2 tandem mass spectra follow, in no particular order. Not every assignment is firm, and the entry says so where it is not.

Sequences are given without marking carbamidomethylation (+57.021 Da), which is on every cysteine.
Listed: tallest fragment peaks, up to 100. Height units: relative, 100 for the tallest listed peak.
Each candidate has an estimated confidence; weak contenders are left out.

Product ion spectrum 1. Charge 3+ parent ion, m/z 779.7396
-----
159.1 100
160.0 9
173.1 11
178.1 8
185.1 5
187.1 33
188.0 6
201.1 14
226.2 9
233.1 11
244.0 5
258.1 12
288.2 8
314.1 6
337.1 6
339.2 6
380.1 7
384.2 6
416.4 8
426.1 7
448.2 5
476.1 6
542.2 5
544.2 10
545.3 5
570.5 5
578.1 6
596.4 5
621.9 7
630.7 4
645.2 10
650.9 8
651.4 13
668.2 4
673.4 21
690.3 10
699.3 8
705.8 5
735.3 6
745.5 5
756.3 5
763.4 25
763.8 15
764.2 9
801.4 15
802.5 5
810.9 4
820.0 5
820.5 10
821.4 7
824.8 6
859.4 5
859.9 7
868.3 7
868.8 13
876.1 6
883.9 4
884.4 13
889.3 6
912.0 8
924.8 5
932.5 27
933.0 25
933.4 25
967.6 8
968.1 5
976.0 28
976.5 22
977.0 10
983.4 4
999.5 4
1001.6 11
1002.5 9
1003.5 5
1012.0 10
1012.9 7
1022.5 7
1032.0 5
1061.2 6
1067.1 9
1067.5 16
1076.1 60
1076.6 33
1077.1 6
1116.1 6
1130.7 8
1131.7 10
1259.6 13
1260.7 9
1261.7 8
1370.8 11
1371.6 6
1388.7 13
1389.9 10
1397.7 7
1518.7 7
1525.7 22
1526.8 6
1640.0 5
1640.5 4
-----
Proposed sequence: not identified

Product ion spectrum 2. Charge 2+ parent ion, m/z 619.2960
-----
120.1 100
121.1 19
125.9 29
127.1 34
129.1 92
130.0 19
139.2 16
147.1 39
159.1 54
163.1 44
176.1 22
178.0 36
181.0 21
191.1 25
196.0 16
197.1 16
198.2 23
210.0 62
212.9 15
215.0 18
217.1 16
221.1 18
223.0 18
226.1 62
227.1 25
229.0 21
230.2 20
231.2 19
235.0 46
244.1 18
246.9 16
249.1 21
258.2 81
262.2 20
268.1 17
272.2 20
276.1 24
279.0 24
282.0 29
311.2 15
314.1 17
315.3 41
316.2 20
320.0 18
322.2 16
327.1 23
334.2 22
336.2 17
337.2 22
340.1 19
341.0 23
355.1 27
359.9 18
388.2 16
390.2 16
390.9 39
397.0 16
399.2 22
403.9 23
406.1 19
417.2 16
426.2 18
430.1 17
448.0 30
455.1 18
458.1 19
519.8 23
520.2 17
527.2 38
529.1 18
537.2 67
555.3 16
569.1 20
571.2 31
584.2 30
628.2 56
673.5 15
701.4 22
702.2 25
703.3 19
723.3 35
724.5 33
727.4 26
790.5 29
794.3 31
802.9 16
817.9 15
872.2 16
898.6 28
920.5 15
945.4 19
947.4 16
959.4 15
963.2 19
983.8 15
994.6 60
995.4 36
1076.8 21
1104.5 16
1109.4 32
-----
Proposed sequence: KDAEAWFNEK
Confidence: 0.99
Peaks accounted for: 147.1 [y1] | 276.1 [y2] | 390.2 [y3] | 537.2 [y4] | 723.3 [y5] | 794.3 [y6] | 994.6 [y8] | 1109.4 [y9] | 244.1 [b2] | 315.3 [b3] | 701.4 [b6] | 129.1 [y1-H2O] | 226.1 [b2-H2O] | 426.2 [b4-H2O] | 945.4 [b8-NH3] | 258.2 [b5++ or y2-H2O] | 120.1 [F immonium] | 159.1 [W immonium] | 995.4 [y8 iso1]

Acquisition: Proteolysis: trypsin. Fragmentation used: HCD. Fragment masses are of low resolution, good to about 0.5 m/z.